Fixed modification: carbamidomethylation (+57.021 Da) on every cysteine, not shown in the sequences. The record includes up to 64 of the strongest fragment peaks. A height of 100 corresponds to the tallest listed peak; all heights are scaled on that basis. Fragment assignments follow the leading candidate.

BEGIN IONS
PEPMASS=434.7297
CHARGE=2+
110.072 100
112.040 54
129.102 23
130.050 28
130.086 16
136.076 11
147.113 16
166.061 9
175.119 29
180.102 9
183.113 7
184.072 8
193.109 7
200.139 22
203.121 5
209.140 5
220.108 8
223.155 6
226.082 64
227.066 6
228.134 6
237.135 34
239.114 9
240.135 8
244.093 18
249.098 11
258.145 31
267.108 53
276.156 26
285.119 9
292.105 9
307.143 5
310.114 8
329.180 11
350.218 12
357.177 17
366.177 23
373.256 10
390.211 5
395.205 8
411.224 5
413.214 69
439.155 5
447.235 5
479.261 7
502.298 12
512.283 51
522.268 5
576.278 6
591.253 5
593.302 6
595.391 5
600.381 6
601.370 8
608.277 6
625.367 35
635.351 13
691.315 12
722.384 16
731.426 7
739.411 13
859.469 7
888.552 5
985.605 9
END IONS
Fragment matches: 110.072: immonium H, 413.214: y3, 226.082: b2-H2O, 267.108: int HE, 512.283: y4, 625.367: y5, 237.135: int VH, 258.145: y2-H2O, 130.050: b1, 276.156: y2, 366.177: int VHE, 129.102: y1-H2O, 200.139: int NL-CO, 244.093: b2, 357.177: b3, 147.113: y1, 722.384: y6-NH3, 130.086: y1-NH3, 739.411: y6, 350.218: int LVH, 329.180: a3, 249.098: int HE-H2O, 239.114: int HE-CO, 395.205: y3-H2O, 479.261: int LVHE, 228.134: int NL, 576.278: b5-NH3, 593.302: b5, 227.066: b2-NH3, 209.140: int VH-CO
Candidate: [+42.0106]-SNLVHEK (confidence 0.99)
Molecular formula: C37H61N11O13 | Calculated mass: 867.4450 Da | Cleavages seen: 6 of 6 | Source protein: Probable elongation factor 1-delta isoform X1 (LOC118279562, A0A2H1WYK3) | Protein positions: 2-8 | Taxon: Spodoptera frugiperda | Observed mass: 867.445 Da | Order taken from the database: none

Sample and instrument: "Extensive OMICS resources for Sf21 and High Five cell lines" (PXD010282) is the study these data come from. Organisms in this study: Spodoptera frugiperda and Trichoplusia ni. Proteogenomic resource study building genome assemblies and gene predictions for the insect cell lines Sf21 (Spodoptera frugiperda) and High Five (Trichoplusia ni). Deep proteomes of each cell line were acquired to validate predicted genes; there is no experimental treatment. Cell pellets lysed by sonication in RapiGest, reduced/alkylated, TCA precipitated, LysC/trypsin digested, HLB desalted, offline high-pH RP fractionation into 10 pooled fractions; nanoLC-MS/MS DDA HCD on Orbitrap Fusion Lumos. Sample conditions: strain: Sf21; material: cells; extract: tryptic peptides, high pH reversed-phase prefractionated; method: MaxQuant Andromeda peak list, HCD FTMS. The protein sample was treated with trypsin for digestion. Peaks come from MaxQuant's processed lists, in which most multiply charged fragments are given as 1+.